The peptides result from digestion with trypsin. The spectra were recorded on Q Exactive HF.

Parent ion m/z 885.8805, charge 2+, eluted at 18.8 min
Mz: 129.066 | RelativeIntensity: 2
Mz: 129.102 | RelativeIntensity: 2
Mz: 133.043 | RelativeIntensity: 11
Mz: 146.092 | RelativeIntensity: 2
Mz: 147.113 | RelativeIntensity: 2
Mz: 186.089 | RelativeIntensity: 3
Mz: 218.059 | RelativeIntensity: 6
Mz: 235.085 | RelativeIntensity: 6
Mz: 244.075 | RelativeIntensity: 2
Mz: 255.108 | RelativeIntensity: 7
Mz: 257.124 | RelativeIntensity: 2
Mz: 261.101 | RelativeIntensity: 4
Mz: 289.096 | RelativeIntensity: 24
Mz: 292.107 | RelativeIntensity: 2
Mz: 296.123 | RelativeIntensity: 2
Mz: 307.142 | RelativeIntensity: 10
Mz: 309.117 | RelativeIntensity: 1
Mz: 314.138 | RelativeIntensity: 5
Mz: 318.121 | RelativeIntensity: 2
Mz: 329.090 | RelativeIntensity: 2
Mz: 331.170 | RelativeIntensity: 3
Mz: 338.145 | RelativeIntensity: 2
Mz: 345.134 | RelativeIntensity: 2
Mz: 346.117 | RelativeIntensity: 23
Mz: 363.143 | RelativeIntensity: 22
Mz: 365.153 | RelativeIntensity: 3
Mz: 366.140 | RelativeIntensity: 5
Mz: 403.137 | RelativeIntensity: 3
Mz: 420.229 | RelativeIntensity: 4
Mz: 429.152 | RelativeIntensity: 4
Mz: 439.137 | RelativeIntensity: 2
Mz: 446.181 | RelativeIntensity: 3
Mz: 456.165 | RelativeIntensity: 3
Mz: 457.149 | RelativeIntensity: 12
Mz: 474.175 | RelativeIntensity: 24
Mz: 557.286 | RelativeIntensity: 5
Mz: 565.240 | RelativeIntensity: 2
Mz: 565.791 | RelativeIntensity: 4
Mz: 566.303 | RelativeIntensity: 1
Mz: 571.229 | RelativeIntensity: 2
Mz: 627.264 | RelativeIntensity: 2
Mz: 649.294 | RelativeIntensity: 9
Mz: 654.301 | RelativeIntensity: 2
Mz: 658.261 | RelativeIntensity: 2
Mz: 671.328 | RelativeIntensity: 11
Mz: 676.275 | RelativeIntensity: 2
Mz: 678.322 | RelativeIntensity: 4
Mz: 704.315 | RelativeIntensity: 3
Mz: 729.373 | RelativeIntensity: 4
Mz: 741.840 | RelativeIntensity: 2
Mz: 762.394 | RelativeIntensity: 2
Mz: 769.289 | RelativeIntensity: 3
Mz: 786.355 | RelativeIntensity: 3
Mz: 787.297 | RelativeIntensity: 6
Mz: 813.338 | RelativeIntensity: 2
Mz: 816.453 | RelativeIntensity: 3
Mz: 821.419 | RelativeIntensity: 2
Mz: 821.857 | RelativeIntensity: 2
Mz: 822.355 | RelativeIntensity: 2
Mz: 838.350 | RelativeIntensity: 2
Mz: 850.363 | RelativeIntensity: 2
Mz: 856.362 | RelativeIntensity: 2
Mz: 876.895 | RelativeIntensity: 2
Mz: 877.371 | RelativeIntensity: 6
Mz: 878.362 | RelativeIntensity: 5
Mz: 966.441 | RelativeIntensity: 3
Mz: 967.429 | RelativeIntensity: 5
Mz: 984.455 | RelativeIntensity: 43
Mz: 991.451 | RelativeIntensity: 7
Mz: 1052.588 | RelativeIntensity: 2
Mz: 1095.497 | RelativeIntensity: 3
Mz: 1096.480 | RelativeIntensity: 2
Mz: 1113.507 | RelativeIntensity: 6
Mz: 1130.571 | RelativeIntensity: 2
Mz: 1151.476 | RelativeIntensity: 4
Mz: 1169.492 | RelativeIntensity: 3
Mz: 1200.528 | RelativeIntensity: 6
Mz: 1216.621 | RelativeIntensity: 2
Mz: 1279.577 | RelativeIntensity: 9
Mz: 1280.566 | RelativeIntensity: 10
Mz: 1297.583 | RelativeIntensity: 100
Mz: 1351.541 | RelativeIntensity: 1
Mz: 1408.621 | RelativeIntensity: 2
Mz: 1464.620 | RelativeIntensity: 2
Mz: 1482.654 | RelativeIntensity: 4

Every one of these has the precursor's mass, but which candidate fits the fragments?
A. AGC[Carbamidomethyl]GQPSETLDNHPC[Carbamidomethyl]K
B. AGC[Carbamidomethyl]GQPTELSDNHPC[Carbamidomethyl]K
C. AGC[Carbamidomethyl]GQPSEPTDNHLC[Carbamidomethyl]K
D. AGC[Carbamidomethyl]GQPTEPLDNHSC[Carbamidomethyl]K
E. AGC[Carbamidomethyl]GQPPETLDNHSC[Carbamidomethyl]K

Answer: C
Ion matches (b and y): 19 for A, 15 for B, 25 for C, 15 for D and 15 for E.

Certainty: 99%
Peak assignments: {"y1": 147.11, "y2": 307.14, "y3": 420.23, "y4": 557.29, "y5": 671.33, "y6": 786.36, "y8": 984.46, "y9": 1113.51, "y10": 1200.53, "y11": 1297.58, "y11++": 649.29, "y13": 1482.65, "y13++": 741.84, "y14++": 821.86, "y15++": 850.36, "b2": 129.07, "b3": 289.10, "b4": 346.12, "b5": 474.18, "b6": 571.23, "b7": 658.26, "b8": 787.30, "b13": 1351.54, "b13++": 676.28, "b14": 1464.62, "y1-H2O": 129.10, "y5-NH3": 654.30, "y8-H2O": 966.44, "y8-NH3": 967.43, "y9-H2O": 1095.50, "y9-NH3": 1096.48, "y11-H2O": 1279.58, "y11-NH3": 1280.57, "y12-NH3": 1408.62, "y12-H2O++": 704.32, "y14-NH3++": 813.34, "b5-H2O": 456.17, "b5-NH3": 457.15, "b8-H2O": 769.29, "a3": 261.10, "a4": 318.12, "a5": 446.18, "parent-NH3++": 877.37, "internal GQ": 186.09, "internal GC[Carbamidomethyl]": 218.06, "internal GC[Carbamidomethyl]GQ": 403.14, "internal PTDNH": 565.24, "internal PSEPTD": 627.26, "internal PTDNHL": 678.32, "imm(C(cam))": 133.04, "y14++ M+1": 822.36}